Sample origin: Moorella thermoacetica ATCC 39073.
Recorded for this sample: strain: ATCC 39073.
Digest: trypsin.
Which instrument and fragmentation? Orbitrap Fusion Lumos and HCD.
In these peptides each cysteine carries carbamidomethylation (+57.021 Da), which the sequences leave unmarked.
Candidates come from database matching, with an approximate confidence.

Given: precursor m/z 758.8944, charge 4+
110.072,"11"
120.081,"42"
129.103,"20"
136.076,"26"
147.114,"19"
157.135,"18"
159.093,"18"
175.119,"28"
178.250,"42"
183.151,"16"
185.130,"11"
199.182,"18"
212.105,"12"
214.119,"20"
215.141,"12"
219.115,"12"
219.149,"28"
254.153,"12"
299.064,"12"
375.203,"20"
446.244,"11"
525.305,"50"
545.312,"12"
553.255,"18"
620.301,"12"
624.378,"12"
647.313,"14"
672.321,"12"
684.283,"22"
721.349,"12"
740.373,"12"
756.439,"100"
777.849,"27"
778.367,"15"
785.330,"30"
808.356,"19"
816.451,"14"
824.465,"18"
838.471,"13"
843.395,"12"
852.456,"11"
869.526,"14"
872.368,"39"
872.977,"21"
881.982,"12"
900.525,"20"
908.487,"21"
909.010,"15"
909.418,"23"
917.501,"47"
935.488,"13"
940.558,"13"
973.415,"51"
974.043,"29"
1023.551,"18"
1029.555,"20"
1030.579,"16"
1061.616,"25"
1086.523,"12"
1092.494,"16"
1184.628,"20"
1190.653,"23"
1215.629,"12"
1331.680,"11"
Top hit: FVQAVEEHKPQLVGISALLTSTMMQM[+15.9949]K [tentative, 55%] / FVQAVEEHKPQLVGISALLTSTMM[+15.9949]QMK [doubtful, 35%]
Localization is not certain.
Ions assigned, taking the likeliest candidate: 973.42 (y8), 917.50 (b17++), 120.08 (imm(F)), 872.37 (y7), 785.33 (y6), 974.04 (b18++), 219.15 (a2), 909.42 (y8-CH4SO), 684.28 (y5), 908.49 (b17-H2O++), 872.98 (b16-H2O++), 375.20 (b3), 129.10 (y1-H2O), 147.11 (y1), 553.26 (y4), 1030.58 (b19++), 838.47 (b15++), 881.98 (b16++), 545.31 (b5), 446.24 (b4), 110.07 (imm(H))